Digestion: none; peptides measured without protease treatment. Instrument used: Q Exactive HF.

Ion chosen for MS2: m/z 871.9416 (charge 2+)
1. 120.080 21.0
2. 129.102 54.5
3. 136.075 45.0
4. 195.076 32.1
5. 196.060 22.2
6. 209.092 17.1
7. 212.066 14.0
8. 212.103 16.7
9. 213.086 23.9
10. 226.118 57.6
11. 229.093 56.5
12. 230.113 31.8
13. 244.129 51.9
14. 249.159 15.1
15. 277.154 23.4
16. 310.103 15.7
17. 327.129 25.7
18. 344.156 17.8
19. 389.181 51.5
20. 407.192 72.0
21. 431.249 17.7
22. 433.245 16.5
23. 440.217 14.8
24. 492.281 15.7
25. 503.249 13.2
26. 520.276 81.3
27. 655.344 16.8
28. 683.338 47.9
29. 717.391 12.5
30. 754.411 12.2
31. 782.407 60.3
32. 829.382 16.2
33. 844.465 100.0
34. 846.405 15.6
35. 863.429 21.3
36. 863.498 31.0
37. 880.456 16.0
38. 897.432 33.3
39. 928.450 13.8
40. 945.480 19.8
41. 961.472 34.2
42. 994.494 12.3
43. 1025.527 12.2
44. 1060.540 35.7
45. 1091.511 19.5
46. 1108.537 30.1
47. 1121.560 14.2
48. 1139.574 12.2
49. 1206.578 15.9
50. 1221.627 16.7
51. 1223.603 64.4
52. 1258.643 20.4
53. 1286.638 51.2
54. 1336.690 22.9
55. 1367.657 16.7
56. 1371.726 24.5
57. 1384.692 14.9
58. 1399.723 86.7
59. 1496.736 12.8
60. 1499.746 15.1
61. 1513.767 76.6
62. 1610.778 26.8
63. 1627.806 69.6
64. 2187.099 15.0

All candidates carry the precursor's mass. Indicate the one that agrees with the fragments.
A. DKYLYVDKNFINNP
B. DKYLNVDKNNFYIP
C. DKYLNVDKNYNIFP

Select A (DKYLYVDKNFINNP). Counting the matched b and y ions gives 19 for A, 7 for B and 8 for C.

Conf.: 0.99
Assigned peaks: y2 +NP 230.11 | y3 +N 344.16 | y8 961.47 | y9 +V 1060.54 | y10 +Y 1223.60 | y11 +L 1336.69 | y12 +Y 1499.75 | b2 +DK 244.13 | b3 +Y 407.19 | b4 +L 520.28 | b5 +Y 683.34 | b6 +V 782.41 | b7 +D 897.43 | b8 +K 1025.53 | b9 +N 1139.57 | b10 +F 1286.64 | b11 +I 1399.72 | b12 +N 1513.77 | b13 +N 1627.81 | y2-H2O 212.10 | y2-NH3 213.09 | y3-NH3 327.13 | y4-NH3 440.22 | y10-NH3 1206.58 | b2-H2O 226.12 | b3-H2O 389.18 | b4-NH3 503.25 | b9-H2O 1121.56 | b12-NH3 1496.74 | b13-NH3 1610.78 | a4 492.28 | a5 655.34 | a6 754.41 | a10 1258.64 | a11 1371.73 | prec-NH3(2+) 863.43 | NN internal 229.09 | YL-CO internal 249.16 | YL internal 277.15 | immonium F 120.08 | immonium Y 136.08